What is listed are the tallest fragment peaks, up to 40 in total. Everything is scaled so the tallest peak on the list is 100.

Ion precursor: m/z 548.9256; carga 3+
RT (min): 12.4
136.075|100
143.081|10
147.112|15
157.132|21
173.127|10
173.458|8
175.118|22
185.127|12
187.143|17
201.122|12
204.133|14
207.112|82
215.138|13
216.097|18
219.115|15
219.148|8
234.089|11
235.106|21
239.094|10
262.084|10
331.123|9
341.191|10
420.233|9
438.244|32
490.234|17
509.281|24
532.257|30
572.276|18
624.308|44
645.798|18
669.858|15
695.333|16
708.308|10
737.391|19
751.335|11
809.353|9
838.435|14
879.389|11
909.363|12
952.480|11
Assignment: AYTNDQNTLDAPHGK, confident, 99%
Modified residues: none | Chemical formula: C69H105N21O26 | Error: +0.6 ppm | Bond coverage: 10 of 14
Fragment ions: {"imm Y": 136.075, "a(2)": 207.112, "y(6)": 624.308, "y(4)": 438.244, "y(10)-NH3^2": 532.257, "y(5)": 509.281, "b(2)": 235.106, "y(7)": 737.391, "TN internal": 216.097, "TL-CO internal": 187.143, "y(1)": 147.112, "y(2)": 204.133, "y(8)": 838.435, "TL internal": 215.138, "y(9)": 952.480, "y(3)": 341.191, "y(4)-H2O": 420.233, "TND internal": 331.123}

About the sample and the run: Experimental condition: organism: mouse gut microbiome with Escherichia coli spike-in; material: feces peptides spiked with E. coli peptides; treatment: 13C-labeled E. coli peptide spike-in; dose: 50 atom% 13C. Proteolytic enzyme: trypsin. Fragmentation by HCD; spectra measured on Orbitrap Fusion.